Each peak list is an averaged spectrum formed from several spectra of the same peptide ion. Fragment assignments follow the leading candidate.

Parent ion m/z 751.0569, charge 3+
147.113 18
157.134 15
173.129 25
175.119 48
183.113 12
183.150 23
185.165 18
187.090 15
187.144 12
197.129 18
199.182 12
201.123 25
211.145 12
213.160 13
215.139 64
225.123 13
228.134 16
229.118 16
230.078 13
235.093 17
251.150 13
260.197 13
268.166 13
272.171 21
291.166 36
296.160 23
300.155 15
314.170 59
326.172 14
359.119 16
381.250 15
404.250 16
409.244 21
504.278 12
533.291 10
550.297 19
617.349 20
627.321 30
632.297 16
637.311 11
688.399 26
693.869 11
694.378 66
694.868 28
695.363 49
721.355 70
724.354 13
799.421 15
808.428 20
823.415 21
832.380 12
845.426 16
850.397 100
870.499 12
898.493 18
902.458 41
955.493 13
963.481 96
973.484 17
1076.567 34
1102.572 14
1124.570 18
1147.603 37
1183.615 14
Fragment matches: y(1)+ (147.113), y(3)+ (291.166), int(ELA-H2O) (296.160), int(LEG) (300.155), int(ELA) (314.170), y(4)+ (404.250), y(5)+ (533.291), y(13)++ (695.363), y(7)+ (721.355), y(8)-H2O+ (832.380), y(8)+ (850.397), y(9)+ (963.481), y(10)+ (1076.567), y(11)+ (1147.603)
Best match: M(+15.99)TISVEGKELALLEGMEISGK (almost certain, 99%)
Elemental formula: C96H167N23O34S2
Theoretical neutral mass: 2250.1487 Da
Cleavages seen: 10 of 20
Protein match: Protein YdgA (ydgA, P77804)
Residues the ladder does not order: M1-K8, E9-L10, G15-M16, S19-G20

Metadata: In terms of species, the sample is from Escherichia coli. Fragmentation mode: HCD.